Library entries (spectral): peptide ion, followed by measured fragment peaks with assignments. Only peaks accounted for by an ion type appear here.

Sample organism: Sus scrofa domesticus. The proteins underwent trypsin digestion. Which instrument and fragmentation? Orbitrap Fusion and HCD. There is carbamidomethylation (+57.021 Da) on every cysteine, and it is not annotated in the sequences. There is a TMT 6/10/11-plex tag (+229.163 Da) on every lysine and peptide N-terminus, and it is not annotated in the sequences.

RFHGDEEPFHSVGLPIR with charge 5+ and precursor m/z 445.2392
(102.05, 0.05) <Imm-E>
(110.07, 1.00) <Imm-H>
(120.08, 0.06) <Imm-F>
(158.09, 0.07) <y1-NH3+>
(175.12, 0.44) <y1+>
(183.15, 0.16) <internal LP-CO>
(193.13, 0.24) <y3++>
(207.09, 0.03) <internal HS-H2O>
(211.14, 0.04) <internal LP>
(225.10, 0.05) <internal HS>
(230.17, 0.11) <tag ion>
(271.18, 0.08) <y2-NH3+>
(285.13, 0.03) <internal FH>
(288.20, 0.34) <y2+>
(327.19, 0.04) <b3-NH3++>
(335.70, 0.04) <b3++>
(364.21, 0.04) <b4++>
(368.23, 0.07) <y3-NH3+>
(385.26, 0.53) <y3+>
(413.21, 0.11) <b5-NH3++>
(421.73, 0.58) <b5++>
(477.74, 0.04) <b6-NH3++>
(486.25, 0.23) <b6++>
(516.31, 0.04) <b2-NH3+>
(541.76, 0.04) <b7-H2O++>
(550.77, 0.49) <b7++>
(590.78, 0.06) <b8-NH3++>
(599.30, 0.53) <b8++>
(663.82, 0.03) <b9-H2O++>
(672.83, 0.30) <b9++>
(741.46, 0.04) <y7+>
(842.45, 0.06) <b5+>
(1072.53, 0.03) <a7+>
(1100.53, 0.08) <b7+>
Confidence: high

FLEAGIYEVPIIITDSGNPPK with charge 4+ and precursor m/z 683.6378
(102.05, 0.09) <Imm-E>
(120.08, 0.23) <Imm-F>
(136.08, 0.77) <Imm-Y>
(183.15, 0.61) <internal PI-CO>
(197.13, 0.04) <internal VP>
(211.14, 0.54) <internal PI>
(215.14, 0.04) <internal IT>
(230.17, 0.36) <tag ion>
(237.17, 0.13) <y2++>
(265.12, 0.09) <internal YE-CO>
(285.69, 0.52) <y3++>
(293.11, 0.24) <internal YE>
(324.23, 0.35) <internal PII>
(376.28, 0.84) <y1+>
(377.24, 0.10) <b1+>
(437.31, 0.08) <internal PIII>
(473.33, 0.81) <y2+>
(490.32, 0.09) <b2+>
(570.38, 0.94) <y3+>
(591.37, 0.05) <a3+>
(619.36, 0.21) <b3+>
(690.40, 0.17) <b4+>
(741.44, 0.04) <y5+>
(747.42, 1.00) <b5+>
(828.48, 0.07) <y6+>
(832.51, 0.18) <a6+>
(860.51, 0.86) <b6+>
(943.50, 0.08) <y7+>
(1023.57, 0.19) <b7+>
(1044.55, 0.12) <y8+>
(1152.61, 0.29) <b8+>
(1157.63, 0.05) <y9+>
(1251.68, 0.09) <b9+>
Confidence: high